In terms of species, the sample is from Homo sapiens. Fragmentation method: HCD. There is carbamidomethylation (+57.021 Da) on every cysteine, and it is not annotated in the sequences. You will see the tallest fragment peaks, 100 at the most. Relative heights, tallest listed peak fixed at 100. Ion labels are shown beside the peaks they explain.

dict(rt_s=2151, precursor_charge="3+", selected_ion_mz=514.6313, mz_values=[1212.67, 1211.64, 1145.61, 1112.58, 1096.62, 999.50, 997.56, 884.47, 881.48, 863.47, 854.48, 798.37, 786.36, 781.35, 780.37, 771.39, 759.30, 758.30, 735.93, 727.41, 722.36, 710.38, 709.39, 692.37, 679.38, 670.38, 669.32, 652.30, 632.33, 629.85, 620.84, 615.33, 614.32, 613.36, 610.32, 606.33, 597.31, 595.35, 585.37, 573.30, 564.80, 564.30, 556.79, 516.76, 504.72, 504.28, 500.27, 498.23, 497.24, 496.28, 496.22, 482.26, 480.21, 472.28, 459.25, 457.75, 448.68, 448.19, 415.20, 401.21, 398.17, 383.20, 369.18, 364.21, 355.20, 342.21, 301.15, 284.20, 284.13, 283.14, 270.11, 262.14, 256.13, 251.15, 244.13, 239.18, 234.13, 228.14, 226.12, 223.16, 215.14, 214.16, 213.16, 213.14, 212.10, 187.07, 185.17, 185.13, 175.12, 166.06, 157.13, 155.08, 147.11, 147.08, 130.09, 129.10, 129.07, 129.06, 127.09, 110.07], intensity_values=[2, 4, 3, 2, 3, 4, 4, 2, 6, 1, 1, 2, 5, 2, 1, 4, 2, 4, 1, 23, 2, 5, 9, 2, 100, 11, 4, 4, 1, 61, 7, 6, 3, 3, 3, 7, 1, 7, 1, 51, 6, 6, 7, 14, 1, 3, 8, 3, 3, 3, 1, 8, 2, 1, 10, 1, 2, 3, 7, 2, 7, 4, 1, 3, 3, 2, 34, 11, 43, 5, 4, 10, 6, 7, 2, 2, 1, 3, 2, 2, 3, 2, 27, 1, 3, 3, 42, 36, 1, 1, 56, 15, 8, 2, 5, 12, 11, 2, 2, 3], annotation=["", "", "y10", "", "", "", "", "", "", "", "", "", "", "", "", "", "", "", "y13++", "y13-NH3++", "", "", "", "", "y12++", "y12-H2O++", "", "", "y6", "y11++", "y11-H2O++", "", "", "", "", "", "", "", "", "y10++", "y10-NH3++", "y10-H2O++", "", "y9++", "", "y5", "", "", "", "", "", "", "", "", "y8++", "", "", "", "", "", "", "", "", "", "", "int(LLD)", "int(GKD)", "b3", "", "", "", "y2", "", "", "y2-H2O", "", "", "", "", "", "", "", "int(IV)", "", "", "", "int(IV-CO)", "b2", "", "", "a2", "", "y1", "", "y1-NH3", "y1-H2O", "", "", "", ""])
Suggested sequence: AIVLLDREQGGKDK
Match confidence: secure
Formula: C66H116N20O22
Backbone bonds with an ion: 10 of 13
Order not fixed by the main ion series: R7-E8, G10-K12